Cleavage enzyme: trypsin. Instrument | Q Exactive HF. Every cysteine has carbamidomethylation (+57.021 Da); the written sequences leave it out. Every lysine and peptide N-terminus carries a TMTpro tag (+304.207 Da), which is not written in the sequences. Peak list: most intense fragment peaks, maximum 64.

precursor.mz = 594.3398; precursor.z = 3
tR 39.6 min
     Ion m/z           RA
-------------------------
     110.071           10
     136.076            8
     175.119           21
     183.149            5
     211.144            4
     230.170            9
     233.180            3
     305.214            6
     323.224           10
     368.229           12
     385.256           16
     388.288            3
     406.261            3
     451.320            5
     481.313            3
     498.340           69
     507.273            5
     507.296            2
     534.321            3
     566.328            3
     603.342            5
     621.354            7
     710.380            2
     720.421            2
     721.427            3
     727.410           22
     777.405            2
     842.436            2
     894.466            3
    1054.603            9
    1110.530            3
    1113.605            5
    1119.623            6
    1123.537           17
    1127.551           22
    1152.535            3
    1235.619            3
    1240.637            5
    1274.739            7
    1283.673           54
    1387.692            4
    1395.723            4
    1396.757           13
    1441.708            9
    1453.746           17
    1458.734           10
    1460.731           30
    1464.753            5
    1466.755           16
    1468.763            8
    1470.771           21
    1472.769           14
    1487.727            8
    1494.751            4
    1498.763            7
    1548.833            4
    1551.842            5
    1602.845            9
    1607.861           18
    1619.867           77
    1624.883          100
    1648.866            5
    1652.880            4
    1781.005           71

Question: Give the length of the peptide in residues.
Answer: Residues: 10.

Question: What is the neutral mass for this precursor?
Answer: In daltons, 1779.998, from (m/z − 1.00728) × 3.

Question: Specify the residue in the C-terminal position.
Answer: That is arginine (R).

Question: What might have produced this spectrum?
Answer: {"SDKDNDIPIR": "near certain, 99%"}

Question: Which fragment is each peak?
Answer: 175.12 (y1) | 305.21 (cleaved tag) | 368.23 (y3-NH3) | 385.26 (y3) | 481.31 (y4-NH3) | 498.34 (y4) | 507.27 (b2) | 710.38 (y6-NH3) | 727.41 (y6) | 777.41 (DKDN internal) | 842.44 (y7) | 1054.60 (b4) | 1274.74 (y8) | 1283.67 (b6) | 1396.76 (b7) | 1781.01 (p)

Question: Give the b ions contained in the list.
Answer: b2, b4, b6 and b7.

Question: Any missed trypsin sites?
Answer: 1 skipped, after K3.

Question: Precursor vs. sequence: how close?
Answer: Error in ppm: 0.0 (calculated m/z 594.3398).